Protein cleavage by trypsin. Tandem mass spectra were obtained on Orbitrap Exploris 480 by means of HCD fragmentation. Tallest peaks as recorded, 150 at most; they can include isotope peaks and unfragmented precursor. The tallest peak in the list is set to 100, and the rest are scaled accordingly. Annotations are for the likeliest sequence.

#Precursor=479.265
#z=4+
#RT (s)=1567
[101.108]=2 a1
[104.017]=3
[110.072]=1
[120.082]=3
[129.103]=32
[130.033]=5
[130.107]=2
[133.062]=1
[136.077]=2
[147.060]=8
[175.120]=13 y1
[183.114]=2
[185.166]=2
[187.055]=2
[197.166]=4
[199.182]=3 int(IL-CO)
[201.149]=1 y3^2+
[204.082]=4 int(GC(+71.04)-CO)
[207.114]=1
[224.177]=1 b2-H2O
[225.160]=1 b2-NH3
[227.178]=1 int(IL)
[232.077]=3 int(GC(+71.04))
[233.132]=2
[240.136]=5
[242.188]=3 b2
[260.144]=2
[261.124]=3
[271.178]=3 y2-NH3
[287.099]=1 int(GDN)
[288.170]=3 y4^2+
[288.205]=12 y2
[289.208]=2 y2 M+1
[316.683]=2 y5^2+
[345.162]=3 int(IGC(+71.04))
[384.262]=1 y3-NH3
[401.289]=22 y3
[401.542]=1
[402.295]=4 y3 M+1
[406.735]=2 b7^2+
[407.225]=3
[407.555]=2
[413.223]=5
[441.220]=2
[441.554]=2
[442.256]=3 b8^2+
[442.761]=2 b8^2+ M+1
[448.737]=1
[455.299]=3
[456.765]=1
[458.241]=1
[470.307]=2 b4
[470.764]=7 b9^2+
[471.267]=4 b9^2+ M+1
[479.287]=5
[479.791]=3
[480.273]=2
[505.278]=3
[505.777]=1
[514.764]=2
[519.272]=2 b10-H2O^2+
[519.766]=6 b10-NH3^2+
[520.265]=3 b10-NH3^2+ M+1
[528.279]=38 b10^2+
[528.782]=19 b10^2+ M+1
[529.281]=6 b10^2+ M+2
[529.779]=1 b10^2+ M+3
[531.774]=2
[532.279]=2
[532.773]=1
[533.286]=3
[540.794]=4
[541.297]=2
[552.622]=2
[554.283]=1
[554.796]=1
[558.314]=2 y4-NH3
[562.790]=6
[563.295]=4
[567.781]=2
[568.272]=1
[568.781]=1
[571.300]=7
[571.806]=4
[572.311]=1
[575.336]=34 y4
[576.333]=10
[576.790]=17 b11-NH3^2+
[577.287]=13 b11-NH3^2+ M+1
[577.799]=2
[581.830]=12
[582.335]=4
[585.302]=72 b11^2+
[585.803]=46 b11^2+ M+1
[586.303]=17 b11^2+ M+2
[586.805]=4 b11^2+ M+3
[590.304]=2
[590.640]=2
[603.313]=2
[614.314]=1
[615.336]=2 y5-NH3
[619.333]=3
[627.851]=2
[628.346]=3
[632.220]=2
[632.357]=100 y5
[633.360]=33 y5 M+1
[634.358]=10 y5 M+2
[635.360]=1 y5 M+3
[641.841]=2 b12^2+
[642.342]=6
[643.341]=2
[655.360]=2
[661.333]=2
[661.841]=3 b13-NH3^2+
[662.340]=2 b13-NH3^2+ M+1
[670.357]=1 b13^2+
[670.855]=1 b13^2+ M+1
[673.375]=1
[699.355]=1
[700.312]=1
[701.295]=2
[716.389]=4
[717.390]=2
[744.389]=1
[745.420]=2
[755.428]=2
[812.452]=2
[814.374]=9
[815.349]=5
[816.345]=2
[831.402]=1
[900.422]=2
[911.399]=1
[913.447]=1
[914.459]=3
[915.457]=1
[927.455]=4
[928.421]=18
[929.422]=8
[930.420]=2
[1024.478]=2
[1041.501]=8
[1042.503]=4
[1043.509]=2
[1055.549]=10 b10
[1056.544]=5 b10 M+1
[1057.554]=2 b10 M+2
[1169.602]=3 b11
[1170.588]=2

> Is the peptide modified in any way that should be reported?
Yes, it carries propionamide on C14.

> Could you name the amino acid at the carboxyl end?
That is arginine (R).

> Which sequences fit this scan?
#1 KILDRGEAGDNIGC(+71.04)LLR - confident, 99%